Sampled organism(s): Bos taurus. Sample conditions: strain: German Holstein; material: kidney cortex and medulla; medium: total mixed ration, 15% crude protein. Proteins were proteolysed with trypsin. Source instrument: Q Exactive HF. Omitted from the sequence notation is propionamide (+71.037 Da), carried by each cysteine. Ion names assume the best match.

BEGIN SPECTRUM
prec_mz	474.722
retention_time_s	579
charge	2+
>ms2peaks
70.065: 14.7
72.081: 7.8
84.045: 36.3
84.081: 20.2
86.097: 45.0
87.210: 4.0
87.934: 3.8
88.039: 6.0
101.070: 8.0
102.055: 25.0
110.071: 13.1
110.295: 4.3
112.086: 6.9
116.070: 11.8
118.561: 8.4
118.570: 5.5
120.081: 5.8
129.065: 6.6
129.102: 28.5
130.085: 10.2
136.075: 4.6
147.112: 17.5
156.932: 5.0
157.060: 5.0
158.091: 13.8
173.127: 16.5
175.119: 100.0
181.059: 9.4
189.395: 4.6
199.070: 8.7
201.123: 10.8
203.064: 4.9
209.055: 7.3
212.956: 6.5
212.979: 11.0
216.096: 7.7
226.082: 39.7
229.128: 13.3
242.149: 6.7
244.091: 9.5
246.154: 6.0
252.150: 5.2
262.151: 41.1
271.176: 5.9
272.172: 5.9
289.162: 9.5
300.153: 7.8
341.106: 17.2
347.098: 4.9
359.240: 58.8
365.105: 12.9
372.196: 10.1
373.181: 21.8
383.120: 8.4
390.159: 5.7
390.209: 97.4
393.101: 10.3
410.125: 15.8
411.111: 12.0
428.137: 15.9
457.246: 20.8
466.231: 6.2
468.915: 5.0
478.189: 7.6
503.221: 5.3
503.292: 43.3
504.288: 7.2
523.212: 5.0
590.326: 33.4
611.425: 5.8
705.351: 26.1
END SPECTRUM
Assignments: 175.119 y1 | 262.151 y2 | 390.209 y3 | 503.292 y4 | 252.150 y4^2+ | 590.326 y5 | 705.351 y6 | 244.091 b2 | 158.091 y1-NH3 | 372.196 y3-H2O | 373.181 y3-NH3 | 226.082 b2-H2O | 341.106 b3-H2O | 428.137 b4-H2O | 102.055 a1 | 216.096 a2 | 173.127 int. SI-CO | 201.123 int. SI | 203.064 int. DS | 242.149 int. IQ | 84.045 immonium E-H2O | 86.097 immonium L/I | 88.039 immonium D | 101.070 immonium Q | 112.086 immonium R-NH3
Match: ENDSIQSR (secure, 99%)
Modified residues: none | Chemical formula: C36H61N13O17 | Theoretical neutral mass: 947.4308 Da | Explained intensity: 58% | Backbone bonds with an ion: 6 of 7 | Organism: Bos taurus | Precursor neutral mass: 947.429 Da